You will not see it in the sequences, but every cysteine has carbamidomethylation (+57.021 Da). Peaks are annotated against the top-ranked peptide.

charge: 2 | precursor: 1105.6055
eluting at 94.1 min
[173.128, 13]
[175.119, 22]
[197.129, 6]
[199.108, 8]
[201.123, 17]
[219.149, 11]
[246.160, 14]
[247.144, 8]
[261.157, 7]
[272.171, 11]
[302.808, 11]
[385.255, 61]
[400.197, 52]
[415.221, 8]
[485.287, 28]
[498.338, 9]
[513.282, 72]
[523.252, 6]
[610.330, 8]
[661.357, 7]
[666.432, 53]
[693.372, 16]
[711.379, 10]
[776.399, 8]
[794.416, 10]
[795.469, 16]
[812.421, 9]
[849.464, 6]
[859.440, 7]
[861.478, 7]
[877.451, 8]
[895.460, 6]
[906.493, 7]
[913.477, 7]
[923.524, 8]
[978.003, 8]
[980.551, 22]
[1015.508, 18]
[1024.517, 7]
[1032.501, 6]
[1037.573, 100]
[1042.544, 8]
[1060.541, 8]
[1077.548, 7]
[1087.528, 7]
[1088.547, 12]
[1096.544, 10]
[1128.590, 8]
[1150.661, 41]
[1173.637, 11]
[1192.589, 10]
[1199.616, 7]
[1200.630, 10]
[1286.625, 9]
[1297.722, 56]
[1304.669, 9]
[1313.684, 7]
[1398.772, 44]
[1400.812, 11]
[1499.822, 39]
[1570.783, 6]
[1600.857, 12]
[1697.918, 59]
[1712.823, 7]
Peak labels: 175.119 -> y1 +R; 385.255 -> y3 +PL; 498.338 -> y4 +L; 666.432 -> y6 +PA; 795.469 -> y7 +E; 923.524 -> y8 +Q; 980.551 -> y9 +G; 1037.573 -> y10 +G; 1150.661 -> y11 +I; 1297.722 -> y12 +F; 1398.772 -> y13 +T; 1499.822 -> y14 +T; 1600.857 -> y15 +T; 1697.918 -> y16 +P; 849.464 -> y16²⁺; 247.144 -> b2 +VF; 400.197 -> b3 +H(+15.99); 513.282 -> b4 +L; 610.330 -> b5 +P; 711.379 -> b6 +T; 812.421 -> b7 +T; 913.477 -> b8 +T; 1060.541 -> b9 +F; 1173.637 -> b10 +I; 906.493 -> y8-NH3; 693.372 -> b6-H2O; 794.416 -> b7-H2O; 895.460 -> b8-H2O; 1042.544 -> b9-H2O; 219.149 -> a2; 485.287 -> a4; 199.108 -> int. PT; 661.357 -> int. PTTTFI
Proposed sequence: VFH(+15.99)LPTTTFIGGQEPALPLR (confidence 90%)
Modified residues: oxidation on H3 | Share of listed intensity explained: 75% | Taxon: Mus musculus | Measured neutral mass: 2209.196 Da

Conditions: The sample material stems from Mus musculus. The sample: strain: C57BL/6; material: jejunum enterocytes. Protease for the digest: trypsin. Note that fragmentation was by HCD.